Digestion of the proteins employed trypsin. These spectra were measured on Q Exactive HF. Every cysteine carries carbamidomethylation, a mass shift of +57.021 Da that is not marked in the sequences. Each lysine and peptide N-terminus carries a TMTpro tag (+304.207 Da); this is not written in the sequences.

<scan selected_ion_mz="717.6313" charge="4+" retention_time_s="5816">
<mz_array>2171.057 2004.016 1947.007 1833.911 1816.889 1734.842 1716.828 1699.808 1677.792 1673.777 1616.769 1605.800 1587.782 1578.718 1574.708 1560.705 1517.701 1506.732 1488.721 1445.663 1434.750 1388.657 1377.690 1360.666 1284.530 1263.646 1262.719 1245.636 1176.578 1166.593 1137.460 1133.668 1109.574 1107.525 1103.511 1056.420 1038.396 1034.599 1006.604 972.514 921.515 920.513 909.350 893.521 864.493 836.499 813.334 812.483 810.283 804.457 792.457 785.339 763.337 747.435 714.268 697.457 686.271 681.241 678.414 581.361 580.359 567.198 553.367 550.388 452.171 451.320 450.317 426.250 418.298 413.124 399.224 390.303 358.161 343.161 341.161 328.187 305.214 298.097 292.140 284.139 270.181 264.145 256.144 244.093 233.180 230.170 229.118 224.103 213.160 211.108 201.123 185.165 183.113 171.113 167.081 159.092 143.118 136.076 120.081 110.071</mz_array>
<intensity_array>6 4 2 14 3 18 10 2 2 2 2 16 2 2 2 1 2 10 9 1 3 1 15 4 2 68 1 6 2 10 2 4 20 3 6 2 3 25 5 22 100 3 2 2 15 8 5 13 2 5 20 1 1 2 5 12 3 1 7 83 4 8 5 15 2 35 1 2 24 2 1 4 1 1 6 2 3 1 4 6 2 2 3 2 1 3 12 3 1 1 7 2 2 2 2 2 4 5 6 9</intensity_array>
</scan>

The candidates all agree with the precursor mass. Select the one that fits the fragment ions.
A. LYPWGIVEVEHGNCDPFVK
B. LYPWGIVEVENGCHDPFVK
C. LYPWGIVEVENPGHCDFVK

The answer is C. Matched b and y fragment ions: 19 for A, 20 for B and 24 for C.

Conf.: 99%
Ion assignments:
Imm-H: 110.071
Imm-F: 120.081
Imm-Y: 136.076
int(GI-CO): 143.118
Imm-W: 159.092
int(GI): 171.113
int(IV-CO): 185.165
int(VE-CO): 201.123
int(VE-H2O): 211.108
int(IV): 213.160
int(VE): 229.118
int(EN): 244.093
int(PW-CO): 256.144
int(GIV): 270.181
int(PW): 284.139
int(PGH): 292.140
int(HC): 298.097
whole tag: 305.214
int(VEV): 328.187
int(PWG): 341.161
int(VEN): 343.161
int(EVE): 358.161
a1: 390.303
int(GIVE): 399.224
int(HCD): 413.124
b1: 418.298
y1: 451.320
int(PGHC): 452.171
y2: 550.388
a2: 553.367
int(PGHCD): 567.198
b2: 581.361
b3: 678.414
y3: 697.457
int(PGHCDF): 714.268
y4: 812.483
a4: 836.499
b4: 864.493
a5: 893.521
b5: 921.515
y5: 972.514
a6: 1006.604
b6: 1034.599
y6: 1109.574
b7: 1133.668
y7: 1166.593
y8-H2O: 1245.636
b8: 1262.719
y8: 1263.646
y9-NH3: 1360.666
y9: 1377.690
y10-H2O: 1488.721
y10: 1506.732
y11-H2O: 1587.782
y11: 1605.800
y12-H2O: 1716.828
y12: 1734.842
y13-NH3: 1816.889
y13: 1833.911
y14: 1947.007
y15: 2004.016
b16: 2171.057